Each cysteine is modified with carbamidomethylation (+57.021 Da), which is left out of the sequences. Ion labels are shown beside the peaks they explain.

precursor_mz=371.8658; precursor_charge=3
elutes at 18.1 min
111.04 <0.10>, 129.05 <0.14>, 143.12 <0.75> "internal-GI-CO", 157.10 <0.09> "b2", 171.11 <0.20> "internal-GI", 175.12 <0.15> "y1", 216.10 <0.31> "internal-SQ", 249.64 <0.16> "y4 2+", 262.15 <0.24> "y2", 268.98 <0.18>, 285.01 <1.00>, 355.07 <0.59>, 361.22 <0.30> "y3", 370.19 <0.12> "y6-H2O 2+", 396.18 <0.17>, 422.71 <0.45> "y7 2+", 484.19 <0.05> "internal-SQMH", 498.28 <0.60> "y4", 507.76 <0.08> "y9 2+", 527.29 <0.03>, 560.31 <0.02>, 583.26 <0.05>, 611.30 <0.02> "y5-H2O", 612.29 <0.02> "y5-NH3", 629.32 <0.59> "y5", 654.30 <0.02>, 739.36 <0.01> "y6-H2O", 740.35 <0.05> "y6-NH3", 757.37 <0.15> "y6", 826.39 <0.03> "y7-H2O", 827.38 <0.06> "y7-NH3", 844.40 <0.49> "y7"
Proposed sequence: VGISQMHVSR
Match probability: 99%
Mods: none | Chemical formula: C46H80N16O14S | Bond coverage: 9 of 9 | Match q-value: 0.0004 | Protein: RNA polymerase sigma-F factor (MSMEG_1804, A0QTD8) | Residues: 227-236

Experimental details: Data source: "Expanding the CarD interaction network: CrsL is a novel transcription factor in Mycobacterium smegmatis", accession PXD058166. Taxon: Mycolicibacterium smegmatis. Conditions of this sample: material: cells; genotype: CarD-FLAG; treatment: anhydrotetracycline induction; dose: 1 ng/mL anhydrotetracycline; time: stationary phase (24 h); medium: Middlebrook 7H9 with 0.2% glycerol and 0.05% Tween 80; extract: anti-FLAG immunoprecipitation eluate. Digestion of the proteins employed trypsin. Note that the data were acquired on Orbitrap Fusion Lumos with HCD fragmentation.